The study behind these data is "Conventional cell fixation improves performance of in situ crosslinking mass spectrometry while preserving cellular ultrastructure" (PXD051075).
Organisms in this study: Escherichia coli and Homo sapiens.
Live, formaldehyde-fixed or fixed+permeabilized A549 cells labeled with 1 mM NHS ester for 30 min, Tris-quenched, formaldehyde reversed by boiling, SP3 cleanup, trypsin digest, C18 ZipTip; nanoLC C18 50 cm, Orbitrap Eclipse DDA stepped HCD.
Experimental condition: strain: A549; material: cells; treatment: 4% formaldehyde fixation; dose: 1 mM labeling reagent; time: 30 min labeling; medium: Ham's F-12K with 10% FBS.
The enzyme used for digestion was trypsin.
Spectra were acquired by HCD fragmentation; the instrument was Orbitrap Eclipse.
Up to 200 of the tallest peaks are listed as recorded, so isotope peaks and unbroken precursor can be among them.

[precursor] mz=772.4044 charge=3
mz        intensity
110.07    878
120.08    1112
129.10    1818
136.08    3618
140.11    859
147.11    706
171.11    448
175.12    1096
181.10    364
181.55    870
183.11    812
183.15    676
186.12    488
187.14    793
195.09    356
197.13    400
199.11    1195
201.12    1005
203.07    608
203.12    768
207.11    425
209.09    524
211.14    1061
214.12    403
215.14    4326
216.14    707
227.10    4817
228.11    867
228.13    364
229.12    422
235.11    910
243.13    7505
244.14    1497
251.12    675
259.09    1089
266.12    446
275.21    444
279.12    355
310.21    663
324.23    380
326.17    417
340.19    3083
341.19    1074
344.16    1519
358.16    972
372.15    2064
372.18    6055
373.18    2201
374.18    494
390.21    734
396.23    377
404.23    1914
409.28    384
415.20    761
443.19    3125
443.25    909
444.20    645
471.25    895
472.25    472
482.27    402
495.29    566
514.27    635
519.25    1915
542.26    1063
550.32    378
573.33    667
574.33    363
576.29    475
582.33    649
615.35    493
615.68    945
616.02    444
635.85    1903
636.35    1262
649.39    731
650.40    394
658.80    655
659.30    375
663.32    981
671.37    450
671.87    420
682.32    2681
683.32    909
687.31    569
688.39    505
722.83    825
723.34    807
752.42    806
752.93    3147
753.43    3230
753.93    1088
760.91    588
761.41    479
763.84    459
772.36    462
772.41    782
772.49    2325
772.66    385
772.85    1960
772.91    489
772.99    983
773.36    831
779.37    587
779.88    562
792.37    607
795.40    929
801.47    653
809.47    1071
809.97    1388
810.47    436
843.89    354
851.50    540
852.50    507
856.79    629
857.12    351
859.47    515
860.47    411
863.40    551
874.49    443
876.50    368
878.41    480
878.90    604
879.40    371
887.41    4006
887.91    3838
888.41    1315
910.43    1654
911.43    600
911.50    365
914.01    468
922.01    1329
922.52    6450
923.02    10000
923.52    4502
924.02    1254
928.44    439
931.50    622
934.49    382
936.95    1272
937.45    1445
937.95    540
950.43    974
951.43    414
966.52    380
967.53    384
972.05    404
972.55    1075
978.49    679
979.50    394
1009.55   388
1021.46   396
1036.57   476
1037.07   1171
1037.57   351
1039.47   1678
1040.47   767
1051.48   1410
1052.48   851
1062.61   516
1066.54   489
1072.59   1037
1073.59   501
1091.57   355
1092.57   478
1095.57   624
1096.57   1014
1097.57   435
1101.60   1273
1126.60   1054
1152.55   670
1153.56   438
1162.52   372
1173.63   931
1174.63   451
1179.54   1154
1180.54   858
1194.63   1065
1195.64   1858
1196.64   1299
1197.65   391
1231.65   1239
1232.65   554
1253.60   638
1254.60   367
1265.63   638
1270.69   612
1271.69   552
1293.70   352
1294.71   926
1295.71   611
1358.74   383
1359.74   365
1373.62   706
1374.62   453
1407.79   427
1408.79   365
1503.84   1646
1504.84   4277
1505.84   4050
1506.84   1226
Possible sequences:
- GKNVVHQLSVTLEDLYN(+0.98)GATR	0.90
Formula: C100H163N29O34 | Precursor error: -0.2 ppm | Share of listed intensity explained: 12% | Bonds covered: 12 of 20 | Organism: Homo sapiens | Neutral mass: 2314.191 Da | Stretches of unproven order: G1-K2, N3-L8, G18-T20
Marked peaks:
110.07	imm. H
136.08	imm. Y
175.12	y1
186.12	b2
251.12	y5-H2O 2+
404.23	y4
482.27	b9 2+
519.25	y5
573.33	b11-H2O 2+
582.33	b11 2+
682.32	y6
683.32	y6 13C
760.91	b14 2+
761.41	b14 2+ 13C
795.40	y7
876.50	b8
910.43	y8
911.43	y8 13C
1021.46	y9-H2O
1039.47	y9
1040.47	y9 13C
1062.61	b10
1152.55	y10
1153.56	y10 13C
1253.60	y11
1254.60	y11 13C